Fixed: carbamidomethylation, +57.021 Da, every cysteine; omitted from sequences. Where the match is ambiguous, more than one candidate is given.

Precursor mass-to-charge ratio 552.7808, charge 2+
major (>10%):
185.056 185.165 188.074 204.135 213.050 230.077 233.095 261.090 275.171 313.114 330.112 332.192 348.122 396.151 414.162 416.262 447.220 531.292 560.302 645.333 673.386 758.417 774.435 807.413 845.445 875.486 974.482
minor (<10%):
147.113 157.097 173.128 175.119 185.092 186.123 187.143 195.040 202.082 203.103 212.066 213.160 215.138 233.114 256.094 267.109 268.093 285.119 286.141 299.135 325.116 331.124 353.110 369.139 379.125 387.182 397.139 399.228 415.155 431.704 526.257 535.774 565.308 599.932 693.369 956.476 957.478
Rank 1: DNTTIIDGAGK
Confidence: secure, 99%
Alternative assignments: -
Modified residues: none
Calculated monoisotopic mass: 1103.5459 Da
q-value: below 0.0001
Protein match: Chaperonin GroEL (groEL, Q6MRI1)
Location: 327-337
Protein's organism: Bdellovibrio bacteriovorus
Neutral mass: 1103.547 Da
Order not shown by the fragments: D1-N2
What each peak is:
147.113  y1+
185.092  internal TT-H2O
186.123  y2-H2O+
187.143  internal TI-CO
202.082  a2+
203.103  internal TT
204.135  y2+
212.066  b2-H2O+
213.050  b2-NH3+
215.138  internal TI
230.077  b2+
275.171  y3+
286.141  internal IDG
313.114  b3-H2O+
331.124  b3+
332.192  y4+
414.162  b4-H2O+
447.220  y5+
560.302  y6+
673.386  y7+
774.435  y8+
875.486  y9+
Probable co-eluting peptide: MESINDQIR, 2+, precursor 553.27. Ions: y1+ 175.119, b2+ 261.090, b3+ 348.122, y3+ 416.262, y4+ 531.292, y5+ 645.333, y6+ 758.417, y7+ 845.445, y8+ 974.482

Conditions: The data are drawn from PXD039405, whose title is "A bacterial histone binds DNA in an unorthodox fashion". Recorded for this sample: organism: Bdellovibrio bacteriovorus; material: cells; extract: whole cell extract; method: Q Exactive, HCD, 120 min gradient. The proteins were cleaved with trypsin. Peptide fragmentation: HCD.